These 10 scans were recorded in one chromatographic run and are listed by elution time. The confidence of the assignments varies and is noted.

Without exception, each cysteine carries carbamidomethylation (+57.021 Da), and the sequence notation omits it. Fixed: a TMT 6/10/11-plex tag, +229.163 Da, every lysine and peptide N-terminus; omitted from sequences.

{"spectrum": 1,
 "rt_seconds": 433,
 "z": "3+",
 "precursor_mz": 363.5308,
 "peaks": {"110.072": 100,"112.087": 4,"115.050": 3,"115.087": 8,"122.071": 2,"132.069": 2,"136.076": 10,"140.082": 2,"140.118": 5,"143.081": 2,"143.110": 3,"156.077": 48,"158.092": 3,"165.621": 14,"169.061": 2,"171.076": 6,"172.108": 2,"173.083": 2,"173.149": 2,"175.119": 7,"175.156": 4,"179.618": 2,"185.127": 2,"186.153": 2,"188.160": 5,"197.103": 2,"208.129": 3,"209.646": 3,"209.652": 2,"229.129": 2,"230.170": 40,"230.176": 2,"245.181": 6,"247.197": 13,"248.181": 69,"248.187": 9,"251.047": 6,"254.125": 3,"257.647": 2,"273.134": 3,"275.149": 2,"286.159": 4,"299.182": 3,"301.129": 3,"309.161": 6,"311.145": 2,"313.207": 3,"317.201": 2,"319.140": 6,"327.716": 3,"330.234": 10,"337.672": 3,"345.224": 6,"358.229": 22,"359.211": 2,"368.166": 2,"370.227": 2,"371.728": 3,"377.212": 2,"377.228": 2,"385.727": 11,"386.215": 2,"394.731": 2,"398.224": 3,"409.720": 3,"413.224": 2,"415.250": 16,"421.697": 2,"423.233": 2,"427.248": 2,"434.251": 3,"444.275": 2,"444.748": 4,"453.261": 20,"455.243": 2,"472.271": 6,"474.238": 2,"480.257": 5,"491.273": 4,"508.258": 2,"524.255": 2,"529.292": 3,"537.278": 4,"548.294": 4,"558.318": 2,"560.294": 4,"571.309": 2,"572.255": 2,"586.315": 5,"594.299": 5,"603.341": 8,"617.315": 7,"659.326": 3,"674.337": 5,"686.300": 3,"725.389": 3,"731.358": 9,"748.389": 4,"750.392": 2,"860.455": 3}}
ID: GAGGGGGR(cit)GGR (0.70)
Observed mass: 1087.571 Da
Matched peaks: 175.119 y(1), 560.294 y(6), 617.315 y(7), 309.161 y(7)++, 674.337 y(8), 337.672 y(8)++, 731.358 y(9), 358.229 b(2), 415.250 b(3), 472.271 b(4), 529.292 b(5), 586.315 b(6), 158.092 y(1)-NH3, 330.234 a(2), 444.275 a(4), 558.318 a(6), 112.087 immonium R-NH3, 230.170 tag ion

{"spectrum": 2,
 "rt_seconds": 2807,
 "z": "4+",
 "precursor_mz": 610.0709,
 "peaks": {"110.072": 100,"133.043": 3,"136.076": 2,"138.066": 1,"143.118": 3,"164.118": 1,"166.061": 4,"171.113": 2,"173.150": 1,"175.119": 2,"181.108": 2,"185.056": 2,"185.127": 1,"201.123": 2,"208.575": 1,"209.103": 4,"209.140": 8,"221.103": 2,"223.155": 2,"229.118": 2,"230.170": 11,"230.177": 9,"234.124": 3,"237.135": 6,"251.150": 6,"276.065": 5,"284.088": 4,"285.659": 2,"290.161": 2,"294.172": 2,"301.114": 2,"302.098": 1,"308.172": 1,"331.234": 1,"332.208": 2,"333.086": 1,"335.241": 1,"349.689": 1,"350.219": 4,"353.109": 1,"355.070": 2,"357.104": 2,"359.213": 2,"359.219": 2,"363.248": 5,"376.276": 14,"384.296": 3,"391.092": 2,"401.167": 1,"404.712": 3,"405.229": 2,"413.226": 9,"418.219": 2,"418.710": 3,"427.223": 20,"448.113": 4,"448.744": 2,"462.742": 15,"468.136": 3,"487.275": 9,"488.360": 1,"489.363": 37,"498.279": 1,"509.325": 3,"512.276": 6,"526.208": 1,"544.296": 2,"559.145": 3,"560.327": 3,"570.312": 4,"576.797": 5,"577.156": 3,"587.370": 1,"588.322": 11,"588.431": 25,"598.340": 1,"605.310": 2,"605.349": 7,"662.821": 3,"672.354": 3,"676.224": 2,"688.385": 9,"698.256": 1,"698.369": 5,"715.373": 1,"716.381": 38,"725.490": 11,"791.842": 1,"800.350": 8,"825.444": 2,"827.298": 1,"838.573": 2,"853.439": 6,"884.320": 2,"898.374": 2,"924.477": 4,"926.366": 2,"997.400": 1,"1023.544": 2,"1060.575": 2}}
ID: Q(deam)QTQHAVEGDCDIHVLK (0.95)
Error: +2.9 ppm; Share of listed intensity explained: 79%; Observed mass: 2436.254 Da; Order not shown by the fragments: C11-D12
Matched peaks: 376.276 y(1), 489.363 y(2), 588.431 y(3), 725.490 y(4), 363.248 y(4)++, 838.573 y(5), 359.213 b(1), 487.275 b(2), 588.322 b(3), 716.381 b(4), 853.439 b(5), 427.223 b(5)++, 924.477 b(6), 462.742 b(6)++, 1023.544 b(7), 512.276 b(7)++, 576.797 b(8)++, 605.310 b(9)++, 662.821 b(10)++, 800.350 b(12)++, 570.312 b(3)-H2O, 698.369 b(4)-H2O, 418.219 b(5)-H2O++, 418.710 b(5)-NH3++, 791.842 b(12)-NH3++, 560.327 a(3), 688.385 a(4), 825.444 a(5), 143.118 int AV-CO, 171.113 int AV, 181.108 int HA-CO, 201.123 int VE-CO, 209.103 int HA, 209.140 int HV-CO, 223.155 int IH-CO, 229.118 int VE, 237.135 int HV, 251.150 int IH, 276.065 int DC, 284.088 int EGD-H2O, 302.098 int EGD, 308.172 int HAV, 333.086 int GDC, 350.219 int IHV, 391.092 int DCD, 401.167 int VEGD, 448.113 int GDCD, 526.208 int CDIH, 110.072 immonium H, 133.043 immonium C(cam), 230.170 tag ion

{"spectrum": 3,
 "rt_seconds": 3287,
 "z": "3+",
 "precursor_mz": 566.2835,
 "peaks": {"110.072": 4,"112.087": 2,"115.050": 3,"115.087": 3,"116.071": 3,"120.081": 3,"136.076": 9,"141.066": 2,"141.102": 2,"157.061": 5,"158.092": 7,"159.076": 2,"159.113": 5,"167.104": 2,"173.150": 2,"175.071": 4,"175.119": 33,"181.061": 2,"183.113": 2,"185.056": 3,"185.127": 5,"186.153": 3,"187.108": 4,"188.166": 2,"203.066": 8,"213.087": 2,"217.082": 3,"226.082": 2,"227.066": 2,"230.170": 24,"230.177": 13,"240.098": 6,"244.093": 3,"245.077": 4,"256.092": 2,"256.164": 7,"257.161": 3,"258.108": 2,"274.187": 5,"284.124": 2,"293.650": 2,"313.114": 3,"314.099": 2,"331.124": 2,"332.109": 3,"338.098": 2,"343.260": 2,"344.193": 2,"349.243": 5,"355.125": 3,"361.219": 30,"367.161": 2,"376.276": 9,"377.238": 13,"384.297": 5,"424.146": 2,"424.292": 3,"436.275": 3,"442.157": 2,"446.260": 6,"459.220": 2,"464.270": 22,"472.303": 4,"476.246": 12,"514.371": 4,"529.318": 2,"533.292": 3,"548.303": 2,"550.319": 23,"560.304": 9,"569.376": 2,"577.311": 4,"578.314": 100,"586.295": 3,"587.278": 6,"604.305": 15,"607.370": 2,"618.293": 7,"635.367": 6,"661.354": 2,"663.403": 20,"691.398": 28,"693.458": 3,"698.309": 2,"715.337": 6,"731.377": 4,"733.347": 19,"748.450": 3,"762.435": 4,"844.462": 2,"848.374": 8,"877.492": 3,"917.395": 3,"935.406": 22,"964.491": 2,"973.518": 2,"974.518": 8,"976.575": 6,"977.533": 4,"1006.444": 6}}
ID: FSNLASDEQDSVR (0.99)
Error: +1.2 ppm; Share of listed intensity explained: 75%; Observed mass: 1695.829 Da; Order not shown by the fragments: none
Matched peaks: 175.119 y(1), 274.187 y(2), 361.219 y(3), 476.246 y(4), 604.305 y(5), 733.347 y(6), 848.374 y(7), 935.406 y(8), 1006.444 y(9), 377.238 b(1), 464.270 b(2), 578.314 b(3), 691.398 b(4), 762.435 b(5), 964.491 b(7), 158.092 y(1)-NH3, 257.161 y(2)-NH3, 344.193 y(3)-NH3, 459.220 y(4)-NH3, 586.295 y(5)-H2O, 587.278 y(5)-NH3, 293.650 y(5)-H2O++, 715.337 y(6)-H2O, 917.395 y(8)-H2O, 446.260 b(2)-H2O, 560.304 b(3)-H2O, 349.243 a(1), 436.275 a(2), 550.319 a(3), 663.403 a(4), 141.066 int AS-H2O, 159.076 int AS, 159.113 int SV-CO, 175.071 int SD-CO, 185.056 int SD-H2O, 185.127 int LA, 187.108 int SV, 203.066 int SD, 217.082 int DE-CO, 227.066 int DE-H2O, 240.098 int EQ-H2O, 244.093 int QD, 245.077 int DE, 258.108 int EQ, 313.114 int QDS-H2O, 314.099 int SDE-H2O, 331.124 int QDS, 332.109 int SDE, 112.087 immonium R-NH3, 120.081 immonium F, 230.170 tag ion

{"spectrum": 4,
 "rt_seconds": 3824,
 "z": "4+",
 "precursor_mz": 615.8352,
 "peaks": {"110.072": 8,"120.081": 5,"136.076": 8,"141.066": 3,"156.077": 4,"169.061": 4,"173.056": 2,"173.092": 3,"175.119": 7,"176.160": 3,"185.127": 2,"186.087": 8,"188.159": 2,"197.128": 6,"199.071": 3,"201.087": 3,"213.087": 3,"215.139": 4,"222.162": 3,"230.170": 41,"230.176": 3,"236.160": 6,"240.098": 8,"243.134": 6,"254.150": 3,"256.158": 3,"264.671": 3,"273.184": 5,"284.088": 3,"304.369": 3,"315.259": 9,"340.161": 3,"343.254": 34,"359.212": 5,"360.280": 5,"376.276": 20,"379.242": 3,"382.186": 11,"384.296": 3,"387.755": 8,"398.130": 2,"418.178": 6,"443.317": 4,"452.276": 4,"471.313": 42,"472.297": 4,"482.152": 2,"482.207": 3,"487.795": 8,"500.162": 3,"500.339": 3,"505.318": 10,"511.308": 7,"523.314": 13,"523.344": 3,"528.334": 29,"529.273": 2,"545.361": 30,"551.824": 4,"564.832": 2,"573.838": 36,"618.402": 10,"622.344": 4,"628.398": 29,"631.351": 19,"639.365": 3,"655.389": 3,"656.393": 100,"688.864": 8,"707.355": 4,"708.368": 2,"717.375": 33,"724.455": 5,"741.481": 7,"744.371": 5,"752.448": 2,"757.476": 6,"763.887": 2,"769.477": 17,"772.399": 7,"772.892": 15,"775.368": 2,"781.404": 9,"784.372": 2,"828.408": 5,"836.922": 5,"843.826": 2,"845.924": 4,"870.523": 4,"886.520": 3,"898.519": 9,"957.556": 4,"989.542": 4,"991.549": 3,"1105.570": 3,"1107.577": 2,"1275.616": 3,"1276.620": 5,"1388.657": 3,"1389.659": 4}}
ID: LQGQLEQGDDTAAERLEK with an M+1 precursor (0.99)
Share of listed intensity explained: 71%; Observed mass: 2459.312 Da (M+1 peak); Order not shown by the fragments: none
Matched peaks: 376.276 y(1), 505.318 y(2), 618.402 y(3), 387.755 y(4)++, 452.276 y(5)++, 487.795 y(6)++, 523.314 y(7)++, 573.838 y(8)++, 631.351 y(9)++, 688.864 y(10)++, 717.375 y(11)++, 781.404 y(12)++, 845.924 y(13)++, 343.254 b(1), 471.313 b(2), 528.334 b(3), 656.393 b(4), 769.477 b(5), 898.519 b(6), 757.476 y(4)-NH3, 379.242 y(4)-NH3++, 886.520 y(5)-NH3, 957.556 y(6)-NH3, 564.832 y(8)-H2O++, 622.344 y(9)-H2O++, 708.368 y(11)-H2O++, 772.399 y(12)-H2O++, 772.892 y(12)-NH3++, 836.922 y(13)-H2O++, 511.308 b(3)-NH3, 639.365 b(4)-NH3, 752.448 b(5)-NH3, 315.259 a(1), 443.317 a(2), 500.339 a(3), 628.398 a(4), 741.481 a(5), 870.523 a(6), 173.056 int GD, 173.092 int TA, 186.087 int QG, 201.087 int AE, 215.139 int LE-CO, 243.134 int LE, 230.170 tag ion

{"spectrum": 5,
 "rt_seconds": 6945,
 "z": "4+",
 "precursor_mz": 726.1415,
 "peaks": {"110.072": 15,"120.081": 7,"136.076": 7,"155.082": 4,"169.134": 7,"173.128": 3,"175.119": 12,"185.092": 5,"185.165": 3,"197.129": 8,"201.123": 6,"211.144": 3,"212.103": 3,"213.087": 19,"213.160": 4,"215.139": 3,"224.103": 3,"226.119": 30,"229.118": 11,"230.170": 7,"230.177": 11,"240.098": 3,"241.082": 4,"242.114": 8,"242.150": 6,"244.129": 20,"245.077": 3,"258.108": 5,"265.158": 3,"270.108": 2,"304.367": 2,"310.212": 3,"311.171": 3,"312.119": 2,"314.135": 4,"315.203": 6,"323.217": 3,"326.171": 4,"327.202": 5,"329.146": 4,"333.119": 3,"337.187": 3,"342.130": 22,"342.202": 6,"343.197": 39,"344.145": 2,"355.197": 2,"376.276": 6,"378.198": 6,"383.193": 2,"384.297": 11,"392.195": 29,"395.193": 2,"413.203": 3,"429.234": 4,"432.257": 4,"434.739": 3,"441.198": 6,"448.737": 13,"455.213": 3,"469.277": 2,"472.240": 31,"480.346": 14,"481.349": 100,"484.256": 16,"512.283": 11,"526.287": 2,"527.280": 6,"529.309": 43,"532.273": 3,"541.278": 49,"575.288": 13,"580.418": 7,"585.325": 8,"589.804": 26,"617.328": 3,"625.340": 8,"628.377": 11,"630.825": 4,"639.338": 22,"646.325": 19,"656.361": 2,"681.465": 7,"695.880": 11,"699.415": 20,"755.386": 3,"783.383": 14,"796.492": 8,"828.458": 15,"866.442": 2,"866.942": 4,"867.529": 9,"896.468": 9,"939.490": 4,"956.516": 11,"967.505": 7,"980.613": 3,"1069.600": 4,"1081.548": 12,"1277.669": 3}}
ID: ETDAHLANPVLPDEVLQEAVPGSIR with an M+2 precursor (0.99)
Share of listed intensity explained: 59%; Observed mass: 2900.537 Da (M+2 peak); Order not shown by the fragments: E1-D3, P12-E14, G22-I24
Matched peaks: 175.119 y(1), 432.257 y(4), 529.309 y(5), 265.158 y(5)++, 628.377 y(6), 699.415 y(7), 828.458 y(8), 956.516 y(9), 1069.600 y(10), 575.288 b(3), 646.325 b(4), 783.383 b(5), 392.195 b(5)++, 896.468 b(6), 448.737 b(6)++, 967.505 b(7), 484.256 b(7)++, 1081.548 b(8), 541.278 b(8)++, 589.804 b(9)++, 1277.669 b(10), 639.338 b(10)++, 695.880 b(11)++, 866.442 b(14)++, 512.283 y(5)-NH3, 939.490 y(9)-NH3, 383.193 b(5)-H2O++, 532.273 b(8)-H2O++, 630.825 b(10)-NH3++, 755.386 a(5), 155.082 int PG, 169.134 int PV-CO, 173.128 int SI-CO, 185.092 int PD-CO, 185.165 int VL-CO, 197.129 int PV, 201.123 int SI, 211.144 int LP, 212.103 int NP, 213.087 int PD, 213.160 int VL, 224.103 int PGS-H2O, 229.118 int EV, 240.098 int QE-H2O, 242.114 int PGS, 242.150 int LQ, 245.077 int DE, 258.108 int QE, 310.212 int PVL, 311.171 int NPV, 326.171 int LPD, 329.146 int QEA, 342.130 int PDE, 342.202 int EVL, 344.145 int DEV, 355.197 int PGSI, 441.198 int PDEV, 455.213 int LPDE, 110.072 immonium H, 230.170 tag ion, 866.942 b(14)++ 13C

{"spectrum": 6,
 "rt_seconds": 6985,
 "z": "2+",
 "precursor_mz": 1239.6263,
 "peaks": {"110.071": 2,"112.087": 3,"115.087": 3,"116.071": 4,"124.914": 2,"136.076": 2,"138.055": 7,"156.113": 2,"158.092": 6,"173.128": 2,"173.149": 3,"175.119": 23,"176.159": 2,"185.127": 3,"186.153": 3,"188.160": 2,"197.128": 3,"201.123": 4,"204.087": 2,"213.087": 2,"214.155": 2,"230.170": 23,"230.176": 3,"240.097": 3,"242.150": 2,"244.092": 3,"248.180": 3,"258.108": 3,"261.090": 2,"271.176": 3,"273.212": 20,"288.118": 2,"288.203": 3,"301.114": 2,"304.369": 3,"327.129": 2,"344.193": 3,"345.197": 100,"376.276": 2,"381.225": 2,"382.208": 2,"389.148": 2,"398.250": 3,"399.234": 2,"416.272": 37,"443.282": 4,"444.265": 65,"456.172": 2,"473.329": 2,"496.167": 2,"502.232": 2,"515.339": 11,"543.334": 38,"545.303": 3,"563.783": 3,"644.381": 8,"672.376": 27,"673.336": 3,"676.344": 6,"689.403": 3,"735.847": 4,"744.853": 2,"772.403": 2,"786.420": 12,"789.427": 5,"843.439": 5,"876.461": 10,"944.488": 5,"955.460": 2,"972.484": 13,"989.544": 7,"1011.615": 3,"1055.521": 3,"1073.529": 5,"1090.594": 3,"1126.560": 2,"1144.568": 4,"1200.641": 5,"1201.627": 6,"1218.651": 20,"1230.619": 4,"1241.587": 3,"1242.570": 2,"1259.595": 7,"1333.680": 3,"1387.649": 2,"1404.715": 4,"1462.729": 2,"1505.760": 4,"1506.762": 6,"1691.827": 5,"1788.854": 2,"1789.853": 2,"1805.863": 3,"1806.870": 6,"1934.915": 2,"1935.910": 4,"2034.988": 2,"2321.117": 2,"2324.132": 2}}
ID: DVVENGETADQTLSLMEQLR with an M+1 precursor (0.99)
Share of listed intensity explained: 83%; Observed mass: 2477.238 Da (M+1 peak); Order not shown by the fragments: E17-Q18
Matched peaks: 175.119 y(1), 288.203 y(2), 545.303 y(4), 676.344 y(5), 789.427 y(6), 876.461 y(7), 989.544 y(8), 1090.594 y(9), 1218.651 y(10), 1333.680 y(11), 1404.715 y(12), 1505.760 y(13), 1691.827 y(15), 1805.863 y(16), 1934.915 y(17), 345.197 b(1), 444.265 b(2), 543.334 b(3), 672.376 b(4), 786.420 b(5), 843.439 b(6), 972.484 b(7), 1073.529 b(8), 1144.568 b(9), 1259.595 b(10), 1387.649 b(11), 158.092 y(1)-NH3, 271.176 y(2)-NH3, 398.250 y(3)-H2O, 399.234 y(3)-NH3, 772.403 y(6)-NH3, 1200.641 y(10)-H2O, 1201.627 y(10)-NH3, 1788.854 y(16)-NH3, 955.460 b(7)-NH3, 1055.521 b(8)-H2O, 1126.560 b(9)-H2O, 1241.587 b(10)-H2O, 1242.570 b(10)-NH3, 416.272 a(2), 515.339 a(3), 644.381 a(4), 944.488 a(7), 1230.619 prec-NH3++, 173.128 int LS-CO, 201.123 int LS, 214.155 int QL-CO, 240.097 int EQ-H2O, 242.150 int QL, 244.092 int EN, 258.108 int EQ, 261.090 int ME, 288.118 int GET, 301.114 int ENG, 389.148 int MEQ, 502.232 int LMEQ, 112.087 immonium R-NH3, 230.170 tag ion, 1506.762 y(13) 13C, 1789.853 y(16)-NH3 13C, 1806.870 y(16) 13C, 1935.910 y(17) 13C

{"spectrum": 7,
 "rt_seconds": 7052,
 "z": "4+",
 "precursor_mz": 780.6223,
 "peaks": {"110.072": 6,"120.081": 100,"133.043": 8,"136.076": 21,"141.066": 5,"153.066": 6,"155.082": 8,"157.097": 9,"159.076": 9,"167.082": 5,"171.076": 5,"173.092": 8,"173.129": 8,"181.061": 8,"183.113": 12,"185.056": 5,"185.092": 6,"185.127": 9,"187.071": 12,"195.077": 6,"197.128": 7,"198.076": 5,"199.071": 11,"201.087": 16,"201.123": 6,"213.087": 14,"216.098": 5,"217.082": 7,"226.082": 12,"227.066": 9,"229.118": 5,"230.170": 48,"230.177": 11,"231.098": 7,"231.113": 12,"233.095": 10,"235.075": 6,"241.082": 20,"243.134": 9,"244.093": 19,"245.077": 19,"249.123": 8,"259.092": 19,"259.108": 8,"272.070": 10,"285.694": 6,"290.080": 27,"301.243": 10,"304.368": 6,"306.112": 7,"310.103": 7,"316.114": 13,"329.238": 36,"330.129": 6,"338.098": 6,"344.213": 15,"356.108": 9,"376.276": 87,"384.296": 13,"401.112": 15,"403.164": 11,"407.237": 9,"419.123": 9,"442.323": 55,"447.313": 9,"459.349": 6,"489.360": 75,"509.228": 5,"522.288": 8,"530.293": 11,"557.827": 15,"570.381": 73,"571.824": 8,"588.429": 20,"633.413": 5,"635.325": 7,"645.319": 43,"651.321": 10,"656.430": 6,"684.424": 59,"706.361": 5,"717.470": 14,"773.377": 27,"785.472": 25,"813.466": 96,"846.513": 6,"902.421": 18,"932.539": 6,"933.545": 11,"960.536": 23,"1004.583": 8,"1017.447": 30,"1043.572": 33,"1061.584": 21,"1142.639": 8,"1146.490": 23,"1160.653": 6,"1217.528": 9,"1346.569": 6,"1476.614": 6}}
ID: NWDQEDEAEEVGTFSM(ox)ASEEVLK with an M+2 precursor (0.99)
Share of listed intensity explained: 35%; Observed mass: 3118.460 Da (M+2 peak); Order not shown by the fragments: E10-M16
Matched peaks: 376.276 y(1), 489.360 y(2), 588.429 y(3), 717.470 y(4), 846.513 y(5), 933.545 y(6), 1004.583 y(7), 344.213 b(1), 530.293 b(2), 645.319 b(3), 773.377 b(4), 902.421 b(5), 1017.447 b(6), 1146.490 b(7), 1217.528 b(8), 1346.569 b(9), 306.112 int SM(ox)A, 316.114 int DEA, 330.129 int EAE, 120.081 immonium F, 230.170 tag ion

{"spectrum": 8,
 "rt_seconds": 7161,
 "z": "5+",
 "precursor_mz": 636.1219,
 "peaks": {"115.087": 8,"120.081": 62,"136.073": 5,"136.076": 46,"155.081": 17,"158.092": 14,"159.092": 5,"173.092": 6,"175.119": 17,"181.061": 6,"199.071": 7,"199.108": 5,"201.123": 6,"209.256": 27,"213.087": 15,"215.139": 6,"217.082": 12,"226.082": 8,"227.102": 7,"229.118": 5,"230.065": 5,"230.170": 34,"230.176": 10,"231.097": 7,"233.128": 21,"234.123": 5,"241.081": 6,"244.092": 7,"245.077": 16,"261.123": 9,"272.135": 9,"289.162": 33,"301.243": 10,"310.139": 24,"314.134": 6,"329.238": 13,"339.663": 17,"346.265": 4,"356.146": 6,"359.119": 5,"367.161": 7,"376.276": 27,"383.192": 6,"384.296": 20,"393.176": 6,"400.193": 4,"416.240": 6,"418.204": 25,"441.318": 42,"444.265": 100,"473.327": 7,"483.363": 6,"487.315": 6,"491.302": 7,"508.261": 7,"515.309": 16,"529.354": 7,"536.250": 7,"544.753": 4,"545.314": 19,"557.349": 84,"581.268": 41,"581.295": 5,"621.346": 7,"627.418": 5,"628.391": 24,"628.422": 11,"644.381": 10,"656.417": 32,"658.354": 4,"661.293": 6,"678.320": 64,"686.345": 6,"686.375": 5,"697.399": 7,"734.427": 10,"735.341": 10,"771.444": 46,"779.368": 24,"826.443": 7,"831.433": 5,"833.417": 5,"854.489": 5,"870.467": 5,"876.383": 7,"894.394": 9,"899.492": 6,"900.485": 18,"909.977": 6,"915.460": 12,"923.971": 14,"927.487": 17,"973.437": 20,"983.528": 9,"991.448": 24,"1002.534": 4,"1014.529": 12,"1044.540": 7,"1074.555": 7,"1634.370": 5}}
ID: VDLVDENFTELRGEIAGPPDTPYEGGR with an M+1 precursor (0.99)
Share of listed intensity explained: 69%; Observed mass: 3175.573 Da (M+1 peak); Order not shown by the fragments: F8-E14, I15-G17
Matched peaks: 175.119 y(1), 289.162 y(3), 418.204 y(4), 581.268 y(5), 678.320 y(6), 339.663 y(6)++, 779.368 y(7), 894.394 y(8), 991.448 y(9), 544.753 y(10)++, 329.238 b(1), 444.265 b(2), 557.349 b(3), 656.417 b(4), 771.444 b(5), 900.485 b(6), 1014.529 b(7), 923.971 b(14)++, 1044.540 b(17)++, 158.092 y(1)-NH3, 272.135 y(3)-NH3, 400.193 y(4)-H2O, 661.293 y(6)-NH3, 876.383 y(8)-H2O, 973.437 y(9)-H2O, 915.460 b(14)-NH3++, 301.243 a(1), 529.354 a(3), 628.422 a(4), 155.081 int GP, 199.071 int DT-H2O, 199.108 int TP, 201.123 int DL-CO, 213.087 int PD, 217.082 int DT, 226.082 int EN-H2O, 229.118 int DL, 231.097 int TE, 233.128 int PY-CO, 244.092 int EN, 245.077 int DE, 261.123 int PY, 310.139 int PPD, 314.134 int PDT, 359.119 int DEN, 367.161 int GPPD, 120.081 immonium F, 136.076 immonium Y, 230.170 tag ion

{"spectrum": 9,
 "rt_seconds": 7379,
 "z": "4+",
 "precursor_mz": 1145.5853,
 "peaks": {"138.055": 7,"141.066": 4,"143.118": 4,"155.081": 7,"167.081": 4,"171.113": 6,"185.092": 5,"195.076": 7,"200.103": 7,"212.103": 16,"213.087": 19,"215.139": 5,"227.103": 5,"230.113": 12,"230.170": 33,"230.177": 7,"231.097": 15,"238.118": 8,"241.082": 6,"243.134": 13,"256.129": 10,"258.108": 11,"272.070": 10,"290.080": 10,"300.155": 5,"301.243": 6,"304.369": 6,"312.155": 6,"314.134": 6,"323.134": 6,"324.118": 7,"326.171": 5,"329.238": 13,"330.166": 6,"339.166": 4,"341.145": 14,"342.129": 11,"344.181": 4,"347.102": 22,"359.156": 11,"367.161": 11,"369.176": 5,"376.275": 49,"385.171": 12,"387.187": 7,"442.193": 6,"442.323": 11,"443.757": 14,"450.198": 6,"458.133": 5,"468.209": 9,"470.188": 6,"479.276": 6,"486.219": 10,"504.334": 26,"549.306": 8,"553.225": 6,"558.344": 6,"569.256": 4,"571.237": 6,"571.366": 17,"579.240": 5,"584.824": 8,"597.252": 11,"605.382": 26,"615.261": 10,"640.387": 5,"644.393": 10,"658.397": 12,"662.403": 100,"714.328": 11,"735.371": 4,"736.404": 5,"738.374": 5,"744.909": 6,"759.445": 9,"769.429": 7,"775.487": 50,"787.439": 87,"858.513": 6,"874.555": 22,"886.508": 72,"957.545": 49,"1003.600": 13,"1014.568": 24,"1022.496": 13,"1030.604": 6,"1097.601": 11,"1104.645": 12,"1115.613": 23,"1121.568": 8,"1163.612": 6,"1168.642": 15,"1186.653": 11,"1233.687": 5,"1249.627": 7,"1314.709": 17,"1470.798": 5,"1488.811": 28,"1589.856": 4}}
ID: VLESEVAGTAQCEGLETQETEVGVIETPGTETEVLGTQK with an M+2 precursor (0.98)
Share of listed intensity explained: 79%; Observed mass: 4578.312 Da (M+2 peak); Order not shown by the fragments: C12-E26, P28-T30
Matched peaks: 376.275 y(1), 504.334 y(2), 605.382 y(3), 662.403 y(4), 775.487 y(5), 874.555 y(6), 1003.600 y(7), 1104.645 y(8), 1233.687 y(9), 1488.811 y(12), 744.909 y(12)++, 1589.856 y(13), 329.238 b(1), 442.323 b(2), 571.366 b(3), 658.397 b(4), 787.439 b(5), 886.508 b(6), 957.545 b(7), 1014.568 b(8), 1115.613 b(9), 1186.653 b(10), 1314.709 b(11), 644.393 y(4)-H2O, 1470.798 y(12)-H2O, 640.387 b(4)-H2O, 769.429 b(5)-H2O, 1097.601 b(9)-H2O, 1168.642 b(10)-H2O, 301.243 a(1), 759.445 a(5), 858.513 a(6), 143.118 int VA-CO, 155.081 int PG, 171.113 int VA, 200.103 int AQ, 212.103 int TQ-H2O, 213.087 int ET-H2O, 215.139 int LE-CO, 230.113 int TQ, 231.097 int ET, 238.118 int TPG-H2O, 243.134 int LE, 256.129 int TPG, 258.108 int QE, 272.070 int CE-H2O, 290.080 int CE, 300.155 int EVA, 312.155 int LES-H2O, 326.171 int LET-H2O, 330.166 int LES, 341.145 int ETQ-H2O, 344.181 int LET, 347.102 int CEG, 359.156 int ETQ, 385.171 int ETPG, 387.187 int SEVA, 486.219 int PGTET, 615.261 int PGTETE, 230.170 tag ion

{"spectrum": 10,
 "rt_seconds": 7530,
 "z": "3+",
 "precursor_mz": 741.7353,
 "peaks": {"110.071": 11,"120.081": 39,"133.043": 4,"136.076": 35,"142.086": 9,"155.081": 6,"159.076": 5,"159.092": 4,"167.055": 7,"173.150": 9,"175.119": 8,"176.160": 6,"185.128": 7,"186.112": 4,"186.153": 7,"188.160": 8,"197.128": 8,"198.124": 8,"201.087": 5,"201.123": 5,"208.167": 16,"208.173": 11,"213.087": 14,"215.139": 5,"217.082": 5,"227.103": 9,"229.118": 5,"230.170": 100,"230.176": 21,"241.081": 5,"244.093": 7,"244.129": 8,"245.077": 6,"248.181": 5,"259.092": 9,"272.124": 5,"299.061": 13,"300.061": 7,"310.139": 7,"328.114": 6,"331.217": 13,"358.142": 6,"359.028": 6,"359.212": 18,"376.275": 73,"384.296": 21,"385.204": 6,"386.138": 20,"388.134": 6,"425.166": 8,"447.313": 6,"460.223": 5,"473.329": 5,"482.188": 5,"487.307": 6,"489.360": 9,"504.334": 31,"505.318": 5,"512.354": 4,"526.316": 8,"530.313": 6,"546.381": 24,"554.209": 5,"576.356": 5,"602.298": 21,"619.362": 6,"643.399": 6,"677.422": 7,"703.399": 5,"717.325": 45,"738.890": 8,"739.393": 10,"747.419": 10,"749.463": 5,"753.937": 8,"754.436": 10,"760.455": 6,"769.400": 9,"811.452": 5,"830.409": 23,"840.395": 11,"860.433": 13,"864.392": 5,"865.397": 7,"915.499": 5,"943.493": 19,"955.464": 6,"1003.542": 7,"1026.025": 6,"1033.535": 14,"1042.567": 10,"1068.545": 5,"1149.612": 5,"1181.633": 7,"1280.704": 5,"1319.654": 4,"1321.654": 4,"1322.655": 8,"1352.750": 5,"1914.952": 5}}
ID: EQDDLLVLLADQDQK and a sodium ion in place of a proton (+21.982 Da), position not fixed by the fragments (0.90)
Observed mass: 2222.184 Da
Matched peaks: 376.275 y(1), 504.334 y(2), 619.362 y(3), 747.419 y(4), 955.464 y(6), 1068.545 y(7), 1181.633 y(8), 1280.704 y(9), 753.937 y(11)++, 811.452 y(12)++, 359.212 b(1), 602.298 b(3), 717.325 b(4), 830.409 b(5), 943.493 b(6), 1042.567 b(7), 487.307 y(2)-NH3, 331.217 a(1), 915.499 a(6), 230.170 tag ion, 754.436 y(11)++ 13C

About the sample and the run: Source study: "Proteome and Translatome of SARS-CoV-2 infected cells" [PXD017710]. The analysed material came from Homo sapiens. Recorded for this sample: run type: fraction series; material: cells; fraction: 2. Cleaved with trypsin. The peptide ions were fragmented by HCD; the mass spectrometer was Q Exactive HF.